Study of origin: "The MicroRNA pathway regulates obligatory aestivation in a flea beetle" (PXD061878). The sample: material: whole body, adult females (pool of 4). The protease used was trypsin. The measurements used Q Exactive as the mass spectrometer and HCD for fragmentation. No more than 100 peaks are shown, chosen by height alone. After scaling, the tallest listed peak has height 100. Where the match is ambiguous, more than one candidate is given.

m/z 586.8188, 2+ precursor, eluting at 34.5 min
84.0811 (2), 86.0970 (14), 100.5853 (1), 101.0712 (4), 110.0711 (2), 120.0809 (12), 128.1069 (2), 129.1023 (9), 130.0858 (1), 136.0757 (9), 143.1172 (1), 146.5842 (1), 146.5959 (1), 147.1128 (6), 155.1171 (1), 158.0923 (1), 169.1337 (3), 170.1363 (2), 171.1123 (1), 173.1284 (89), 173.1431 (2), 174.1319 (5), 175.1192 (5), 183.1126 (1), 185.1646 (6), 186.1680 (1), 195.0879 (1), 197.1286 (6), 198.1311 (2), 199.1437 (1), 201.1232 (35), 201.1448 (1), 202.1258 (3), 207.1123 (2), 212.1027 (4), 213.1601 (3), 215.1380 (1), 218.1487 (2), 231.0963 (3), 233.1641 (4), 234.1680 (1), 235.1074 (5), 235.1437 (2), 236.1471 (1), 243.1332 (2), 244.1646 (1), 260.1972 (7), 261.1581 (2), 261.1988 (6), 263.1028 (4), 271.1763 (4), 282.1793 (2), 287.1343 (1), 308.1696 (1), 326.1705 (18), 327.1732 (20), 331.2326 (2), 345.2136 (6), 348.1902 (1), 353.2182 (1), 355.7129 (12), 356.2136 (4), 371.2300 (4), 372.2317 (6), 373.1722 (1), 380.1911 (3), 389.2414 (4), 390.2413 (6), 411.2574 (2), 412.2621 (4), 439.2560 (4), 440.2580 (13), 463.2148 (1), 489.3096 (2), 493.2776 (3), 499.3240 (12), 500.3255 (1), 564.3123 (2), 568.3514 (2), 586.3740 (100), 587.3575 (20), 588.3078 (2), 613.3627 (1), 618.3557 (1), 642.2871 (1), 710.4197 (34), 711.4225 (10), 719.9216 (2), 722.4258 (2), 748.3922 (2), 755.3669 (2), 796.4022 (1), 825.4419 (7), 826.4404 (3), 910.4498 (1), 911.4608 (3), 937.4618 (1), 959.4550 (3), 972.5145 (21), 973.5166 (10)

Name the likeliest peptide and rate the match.
TVFDPNPALAK
Probability: 0.99
Alternatives: none close

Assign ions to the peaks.
84.0811 → immonium K-NH3
86.0970 → immonium L/I
120.0809 → immonium F
129.1023 → y1-H2O
130.0858 → y1-NH3
147.1128 → y1
173.1284 → a2
174.1319 → a2 13C
183.1126 → b2-H2O
201.1232 → b2
202.1258 → b2 13C
212.1027 → internal-PN
218.1487 → y2
235.1074 → internal-FD-CO
263.1028 → internal-FD
282.1793 → internal-PAL
331.2326 → y3
348.1902 → b3
353.2182 → internal-PALA
355.7129 → y7++
356.2136 → y7++ 13C
380.1911 → internal-PNPA
463.2148 → b4
493.2776 → internal-PNPAL
499.3240 → y5
500.3255 → y5 13C
564.3123 → internal-PNPALA
613.3627 → y6
710.4197 → y7
711.4225 → y7 13C
825.4419 → y8
826.4404 → y8 13C
972.5145 → y9
973.5166 → y9 13C

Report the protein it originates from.
Acetyl-coenzyme A synthetase (PSYICH_LOCUS9216, A0A9P0D102), residues 6 to 16.

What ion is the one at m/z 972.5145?
For m/z 972.5145, the assignment is y9: the last 9 residues (FDPNPALAK), charge 1+.